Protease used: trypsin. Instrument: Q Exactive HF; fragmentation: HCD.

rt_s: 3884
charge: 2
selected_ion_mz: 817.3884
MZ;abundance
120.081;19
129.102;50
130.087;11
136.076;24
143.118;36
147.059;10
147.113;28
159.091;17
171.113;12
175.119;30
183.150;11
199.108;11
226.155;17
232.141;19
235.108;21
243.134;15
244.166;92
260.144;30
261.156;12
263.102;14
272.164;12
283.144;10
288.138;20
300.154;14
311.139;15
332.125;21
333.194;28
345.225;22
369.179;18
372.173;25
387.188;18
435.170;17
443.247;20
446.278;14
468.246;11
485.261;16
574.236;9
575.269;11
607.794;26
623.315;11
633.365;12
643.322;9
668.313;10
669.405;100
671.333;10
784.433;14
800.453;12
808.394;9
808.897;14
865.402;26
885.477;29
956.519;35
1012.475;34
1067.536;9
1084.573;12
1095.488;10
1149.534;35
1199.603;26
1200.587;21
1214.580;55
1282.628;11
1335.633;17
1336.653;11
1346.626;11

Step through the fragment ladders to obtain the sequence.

Since the precursor at m/z 817.3884 has charge 2+, its neutral mass is 1632.762 Da.

From the C-terminus, the y series, with water plus one proton (19.018) as its origin:
y1 175.119: +156.101 = R
y2 232.141: +57.022 = G
y3 345.225: +113.084 = L/I
y 669.405: +324.180 = an unresolved gap
y 784.433: +115.028 = D
y 885.477: +101.044 = T
y 956.519: +71.042 = A
y 1084.573: +128.054 = Q
y 1199.603: +115.030 = D
y 1346.626: +147.023 = M(+15.99)
From: last y ion; to: whole peptide (MH+); difference: 287.14 = a gap that fits C(+71.04) + L/I, or M + R, or T + W (order open)

Here is the b series, read from the N-terminus and starting from a proton (1.007):
b2 288.138: +287.131 = a gap that fits C(+71.04) + L/I, or M + R, or T + W (order open)
b3 435.170: +147.032 = M(+15.99)

From these steps alone: [287.131 Da]M(ox)DQATD[324.180 Da]LGR. L = Leu or Ile.

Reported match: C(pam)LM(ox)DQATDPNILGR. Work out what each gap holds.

Gap 287.131 -> C(pam)L (287.130)
Gap 324.180 -> PNI (324.180)
Peptide mass: 1632.760 Da (calculated).

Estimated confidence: secure
Fragment ions: y1 at 175.119, y2 at 232.141, y3 at 345.225, y6 at 669.405, y7 at 784.433, y8 at 885.477, y8²⁺ at 443.247, y9 at 956.519, y10 at 1084.573, y11 at 1199.603, y12 at 1346.626, b2 at 288.138, b3 at 435.170, a1 at 147.059, a2 at 260.144